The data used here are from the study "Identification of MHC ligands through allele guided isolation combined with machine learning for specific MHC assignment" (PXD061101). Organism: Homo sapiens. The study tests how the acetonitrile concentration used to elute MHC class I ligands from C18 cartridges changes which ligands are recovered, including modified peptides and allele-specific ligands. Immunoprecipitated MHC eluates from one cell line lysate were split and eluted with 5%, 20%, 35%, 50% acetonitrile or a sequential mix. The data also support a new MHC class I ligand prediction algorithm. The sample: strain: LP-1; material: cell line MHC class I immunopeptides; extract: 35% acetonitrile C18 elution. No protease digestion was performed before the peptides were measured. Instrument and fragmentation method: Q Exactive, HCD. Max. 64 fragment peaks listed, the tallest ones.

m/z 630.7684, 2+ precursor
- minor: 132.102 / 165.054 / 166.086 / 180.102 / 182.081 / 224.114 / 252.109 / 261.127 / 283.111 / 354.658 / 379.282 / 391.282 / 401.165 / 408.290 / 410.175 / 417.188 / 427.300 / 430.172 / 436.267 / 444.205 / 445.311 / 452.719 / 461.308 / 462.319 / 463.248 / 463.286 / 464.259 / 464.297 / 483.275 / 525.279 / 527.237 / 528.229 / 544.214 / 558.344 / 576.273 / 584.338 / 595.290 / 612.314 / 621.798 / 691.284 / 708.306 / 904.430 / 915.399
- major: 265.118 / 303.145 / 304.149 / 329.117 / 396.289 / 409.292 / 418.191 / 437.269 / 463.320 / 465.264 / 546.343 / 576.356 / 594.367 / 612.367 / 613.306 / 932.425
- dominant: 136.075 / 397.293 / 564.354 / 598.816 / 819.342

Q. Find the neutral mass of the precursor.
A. 1259.522 Da, i.e. (m/z − 1.00728) × 2.

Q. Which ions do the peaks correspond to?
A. 136.075 imm. Y; 182.081 y1+; 265.118 a2+; 329.117 y2+; 401.165 b6-H2O++; 410.175 b6++; 430.172 b3+; 527.237 internal HNFQ; 544.214 b4+; 691.284 b5+; 819.342 b6+; 904.430 a7+; 915.399 b7-NH3+; 932.425 b7+

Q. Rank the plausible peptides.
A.
1. YEHNFQIM(+15.99)Y (0.99)